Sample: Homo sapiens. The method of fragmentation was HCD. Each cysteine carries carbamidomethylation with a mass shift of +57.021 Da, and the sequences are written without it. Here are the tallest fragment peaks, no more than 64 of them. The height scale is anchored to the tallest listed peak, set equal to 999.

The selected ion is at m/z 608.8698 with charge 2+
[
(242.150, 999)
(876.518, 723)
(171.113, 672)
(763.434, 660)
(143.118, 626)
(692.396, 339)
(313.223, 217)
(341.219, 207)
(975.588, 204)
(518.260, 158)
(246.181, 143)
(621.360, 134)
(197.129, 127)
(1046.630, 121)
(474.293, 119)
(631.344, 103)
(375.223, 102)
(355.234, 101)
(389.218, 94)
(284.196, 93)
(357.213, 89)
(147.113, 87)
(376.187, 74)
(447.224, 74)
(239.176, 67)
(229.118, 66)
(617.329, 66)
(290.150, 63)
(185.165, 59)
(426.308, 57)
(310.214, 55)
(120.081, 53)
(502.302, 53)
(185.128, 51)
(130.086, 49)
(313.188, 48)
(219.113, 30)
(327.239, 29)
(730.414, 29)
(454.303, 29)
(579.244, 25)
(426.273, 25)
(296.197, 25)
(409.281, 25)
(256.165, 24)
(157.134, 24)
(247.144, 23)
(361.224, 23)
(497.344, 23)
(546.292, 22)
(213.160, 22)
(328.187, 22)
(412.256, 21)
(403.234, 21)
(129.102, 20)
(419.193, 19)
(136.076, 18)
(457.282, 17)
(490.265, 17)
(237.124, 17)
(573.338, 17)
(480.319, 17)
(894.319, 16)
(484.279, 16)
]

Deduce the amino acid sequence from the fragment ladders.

The precursor is at m/z 608.8698, its charge is 2+, and its neutral mass is 1215.725 Da.

y series, C-terminal end first, starting from the mass of water plus a proton (19.018):
y1 147.113: +128.095 = K
y2 246.181: +99.068 = V
y3 375.223: +129.042 = E
y4 474.293: +99.070 = V
y5 621.360: +147.067 = F
y6 692.396: +71.036 = A
y7 763.434: +71.038 = A
y8 876.518: +113.084 = L/I
y9 975.588: +99.070 = V
y10 1046.630: +71.042 = A
From the final y ion to the full peptide (MH+): 170.10 = a gap that could be A + V, or G + L/I

b fragments, read from the N-terminus, starting with one proton (1.007):
b2 171.113: +170.106 = a gap that could be A + V, or G + L/I
b3 242.150: +71.037 = A
b4 341.219: +99.069 = V
b5 454.303: +113.084 = L/I

Partial sequence: (170.106 Da)AVLAAFVEVK. L is written for L/I.

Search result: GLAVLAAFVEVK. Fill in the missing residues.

GL weighs 170.106, for the gap of 170.106.
Whole peptide: calculated 1215.723 Da, measured 1215.725.

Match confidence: near certain
Annotated peaks: 120.081: imm. F, 129.102: y1-H2O+, 130.086: y1-NH3+, 143.118: a2+, 147.113: y1+, 157.134: int LA-CO, 171.113: b2+, 185.128: int LA, 185.165: int VL-CO, 213.160: int VL, 219.113: int AF, 229.118: int VE, 242.150: b3+, 246.181: y2+, 247.144: int FV, 256.165: int LAA, 284.196: int LAV, 290.150: int AAF, 313.223: a4+, 328.187: int VEV, 341.219: b4+, 355.234: int AVLA, 357.213: y3-H2O+, 375.223: y3+, 376.187: int FVE, 389.218: int AAFV, 403.234: int LAAF, 426.308: a5+, 447.224: int AFVE, 454.303: b5+, 474.293: y4+, 621.360: y5+, 692.396: y6+, 763.434: y7+, 876.518: y8+, 975.588: y9+, 1046.630: y10+